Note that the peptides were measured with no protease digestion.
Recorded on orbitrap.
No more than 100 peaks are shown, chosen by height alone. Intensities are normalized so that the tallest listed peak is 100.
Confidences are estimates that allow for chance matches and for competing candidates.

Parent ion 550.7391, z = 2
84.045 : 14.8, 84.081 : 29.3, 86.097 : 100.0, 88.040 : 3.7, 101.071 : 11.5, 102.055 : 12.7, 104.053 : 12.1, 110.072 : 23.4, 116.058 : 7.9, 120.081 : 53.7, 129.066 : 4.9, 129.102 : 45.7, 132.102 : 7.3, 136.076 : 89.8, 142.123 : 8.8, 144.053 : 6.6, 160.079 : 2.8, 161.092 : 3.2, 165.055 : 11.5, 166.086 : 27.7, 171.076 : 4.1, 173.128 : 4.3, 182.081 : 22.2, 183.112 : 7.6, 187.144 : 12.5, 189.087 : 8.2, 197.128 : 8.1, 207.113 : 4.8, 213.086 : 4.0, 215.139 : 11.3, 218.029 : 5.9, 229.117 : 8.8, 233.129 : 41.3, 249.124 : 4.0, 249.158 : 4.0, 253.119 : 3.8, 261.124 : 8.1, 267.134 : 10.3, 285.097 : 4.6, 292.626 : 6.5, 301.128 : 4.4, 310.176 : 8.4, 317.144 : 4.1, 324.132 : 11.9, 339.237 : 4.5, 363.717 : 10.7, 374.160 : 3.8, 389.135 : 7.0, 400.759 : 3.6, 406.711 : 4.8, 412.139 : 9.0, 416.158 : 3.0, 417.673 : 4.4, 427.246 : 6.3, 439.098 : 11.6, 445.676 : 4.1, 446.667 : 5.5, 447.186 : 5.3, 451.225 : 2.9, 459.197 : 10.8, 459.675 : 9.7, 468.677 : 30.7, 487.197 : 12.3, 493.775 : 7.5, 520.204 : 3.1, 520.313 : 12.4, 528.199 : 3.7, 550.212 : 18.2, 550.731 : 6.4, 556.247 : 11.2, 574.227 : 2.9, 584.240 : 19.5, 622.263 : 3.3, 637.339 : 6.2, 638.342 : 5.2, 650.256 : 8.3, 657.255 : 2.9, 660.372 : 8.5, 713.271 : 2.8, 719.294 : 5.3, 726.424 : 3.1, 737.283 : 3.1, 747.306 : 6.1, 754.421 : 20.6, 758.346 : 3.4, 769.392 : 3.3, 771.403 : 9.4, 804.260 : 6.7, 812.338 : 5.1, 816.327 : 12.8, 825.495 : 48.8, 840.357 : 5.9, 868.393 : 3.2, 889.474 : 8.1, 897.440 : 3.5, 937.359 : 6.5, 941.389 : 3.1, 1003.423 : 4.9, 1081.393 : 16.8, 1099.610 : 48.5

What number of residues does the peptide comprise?
A total of 9 residues.

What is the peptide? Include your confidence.
PYADHYSTF [99%]

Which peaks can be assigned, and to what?
136.076: imm Y; 120.081: imm F; 233.129: a2; 166.086: y1; 110.072: imm H; 584.240: b5; 816.327: b7-H2O; 487.197: int(YADH); 324.132: int(ADH); 556.247: a5; 459.197: b8-H2O(2+); 267.134: y2; 261.124: b2; 292.626: b5(2+); 747.306: b6; 840.357: y7; 447.186: b4; 1003.423: y8; 417.673: b7(2+); 249.124: y2-H2O; 374.160: b6(2+); 88.040: imm D; 416.158: int(DHY)

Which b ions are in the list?
b2, b4, b5, b6 and b7.

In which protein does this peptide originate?
Roquin-2 (RC3H2, Q9HBD1), residues 653 to 661.